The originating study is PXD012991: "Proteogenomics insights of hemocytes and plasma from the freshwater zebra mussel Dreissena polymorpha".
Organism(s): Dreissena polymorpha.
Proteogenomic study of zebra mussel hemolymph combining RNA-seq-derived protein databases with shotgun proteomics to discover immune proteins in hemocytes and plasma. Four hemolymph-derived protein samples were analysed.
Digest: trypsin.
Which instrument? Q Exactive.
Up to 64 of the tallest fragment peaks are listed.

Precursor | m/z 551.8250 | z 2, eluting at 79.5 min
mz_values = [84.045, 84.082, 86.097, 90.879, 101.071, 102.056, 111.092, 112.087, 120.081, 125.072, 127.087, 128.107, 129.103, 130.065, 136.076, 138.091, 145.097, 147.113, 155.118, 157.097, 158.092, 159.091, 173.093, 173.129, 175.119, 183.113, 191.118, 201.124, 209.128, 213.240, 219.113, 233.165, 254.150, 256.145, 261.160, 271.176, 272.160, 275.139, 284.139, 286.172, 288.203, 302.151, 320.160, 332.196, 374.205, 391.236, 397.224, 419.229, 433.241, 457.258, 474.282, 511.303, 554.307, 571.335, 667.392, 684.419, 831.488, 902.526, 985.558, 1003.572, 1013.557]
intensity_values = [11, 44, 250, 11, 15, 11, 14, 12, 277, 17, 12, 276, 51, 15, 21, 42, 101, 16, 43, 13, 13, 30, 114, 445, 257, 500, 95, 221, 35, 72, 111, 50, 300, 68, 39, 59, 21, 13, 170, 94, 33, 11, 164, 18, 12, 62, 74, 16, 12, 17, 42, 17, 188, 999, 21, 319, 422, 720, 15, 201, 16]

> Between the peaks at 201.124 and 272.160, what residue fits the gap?
The gap amounts to 71.036; the matching residue is alanine (A) at residue mass 71.037.

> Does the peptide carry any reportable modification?
No modifications to list.

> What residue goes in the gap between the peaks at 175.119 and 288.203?
It works out to 113.084, which fits leucine or isoleucine (L/I) (residue mass 113.084).

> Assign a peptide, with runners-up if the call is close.
VTAFLPWIR, probability 99%

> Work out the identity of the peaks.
[(86.097, "imm(L/I)"), (112.087, "imm(R-NH3)"), (120.081, "imm(F)"), (145.097, "TA-CO internal"), (158.092, "y1-NH3"), (159.091, "imm(W)"), (173.093, "TA internal"), (173.129, "a2"), (175.119, "y1"), (183.113, "b2-H2O"), (191.118, "AF-CO internal"), (201.124, "b2"), (219.113, "AF internal"), (233.165, "FL-CO internal"), (254.150, "b3-H2O"), (256.145, "PW-CO internal"), (261.160, "FL internal"), (271.176, "y2-NH3"), (272.160, "b3"), (284.139, "PW internal"), (286.172, "y4++"), (288.203, "y2"), (302.151, "TAF-H2O internal"), (320.160, "TAF internal"), (332.196, "AFL internal"), (391.236, "a4"), (397.224, "LPW internal"), (419.229, "b4"), (457.258, "y3-NH3"), (474.282, "y3"), (554.307, "y4-NH3"), (571.335, "y4"), (667.392, "y5-NH3"), (684.419, "y5"), (831.488, "y6"), (902.526, "y7"), (985.558, "y8-H2O"), (1003.572, "y8")]

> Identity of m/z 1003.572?
That's y8 at m/z 1003.572, in other words the last 8 residues (TAFLPWIR), charge 1+.

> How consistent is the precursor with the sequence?
Using the theoretical m/z of 551.8240, one obtains an error of +1.8 ppm.

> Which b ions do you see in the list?
b2, b3 and b4.

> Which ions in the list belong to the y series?
y1, y2, y3, y4, y5, y6, y7 and y8.